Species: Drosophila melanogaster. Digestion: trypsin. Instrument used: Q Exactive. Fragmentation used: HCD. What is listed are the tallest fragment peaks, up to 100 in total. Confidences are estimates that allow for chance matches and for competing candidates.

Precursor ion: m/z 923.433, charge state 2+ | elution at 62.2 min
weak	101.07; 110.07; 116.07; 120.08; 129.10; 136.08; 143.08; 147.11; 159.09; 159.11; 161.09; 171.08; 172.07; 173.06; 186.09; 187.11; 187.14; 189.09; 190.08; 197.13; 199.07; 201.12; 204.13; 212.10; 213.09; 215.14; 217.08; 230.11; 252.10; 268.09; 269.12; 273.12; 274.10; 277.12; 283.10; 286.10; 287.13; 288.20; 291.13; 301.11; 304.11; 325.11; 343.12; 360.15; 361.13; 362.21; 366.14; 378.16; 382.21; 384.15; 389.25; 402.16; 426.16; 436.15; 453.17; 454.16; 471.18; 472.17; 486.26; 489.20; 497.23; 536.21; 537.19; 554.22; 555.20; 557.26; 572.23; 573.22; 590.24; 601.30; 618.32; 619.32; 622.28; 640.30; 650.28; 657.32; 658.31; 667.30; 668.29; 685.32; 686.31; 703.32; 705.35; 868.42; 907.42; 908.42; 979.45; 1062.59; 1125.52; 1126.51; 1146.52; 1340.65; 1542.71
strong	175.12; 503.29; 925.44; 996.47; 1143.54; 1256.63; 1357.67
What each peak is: 175.12 [y1 +R], 288.20 [y2 +I], 389.25 [y3 +T], 503.29 [y4 +N], 618.32 [y5 +D], 705.35 [y6 +S], 868.42 [y7 +Y], 925.44 [y8 +G], 996.47 [y9 +A], 1143.54 [y10 +F], 1256.63 [y11 +L], 1357.67 [y12 +T], 189.09 [b2 +ST], 304.11 [b3 +D], 361.13 [b4 +G], 489.20 [b5 +Q], 590.24 [b6 +T], 703.32 [b7 +L], 486.26 [y4-NH3], 601.30 [y5-NH3], 907.42 [y8-H2O], 908.42 [y8-NH3], 979.45 [y9-NH3], 1125.52 [y10-H2O], 1126.51 [y10-NH3], 1340.65 [y12-NH3], 171.08 [b2-H2O], 286.10 [b3-H2O], 343.12 [b4-H2O], 471.18 [b5-H2O], 572.23 [b6-H2O], 573.22 [b6-NH3], 685.32 [b7-H2O], 161.09 [a2], 173.06 [internal-DG], 186.09 [internal-GQ], 187.14 [internal-TL-CO], 197.13 [internal-TL-H2O], 199.07 [internal-TD-H2O], 212.10 [internal-QT-H2O], 215.14 [internal-TL], 217.08 [internal-TD], 230.11 [internal-QT], 269.12 [internal-GQT-H2O], 274.10 [internal-TDG], 287.13 [internal-GQT], 301.11 [internal-DGQ], 362.21 [internal-TLF], 402.16 [internal-TDGQ], 101.07 [immonium Q], 120.08 [immonium F], 136.08 [immonium Y]
Plausible peptides:
  STDGQTLFAGYSDNTIR (prob. 0.99)
Calculated mass: 1844.8541 Da; Share of listed intensity explained: 76%; Cleavages seen: 15 of 16; Protein match: Small ribosomal subunit protein RACK1 (Rack1, O18640); Taxon: Drosophila melanogaster; Measured neutral mass: 1844.851 Da; Cleavage: one end was not made by the enzyme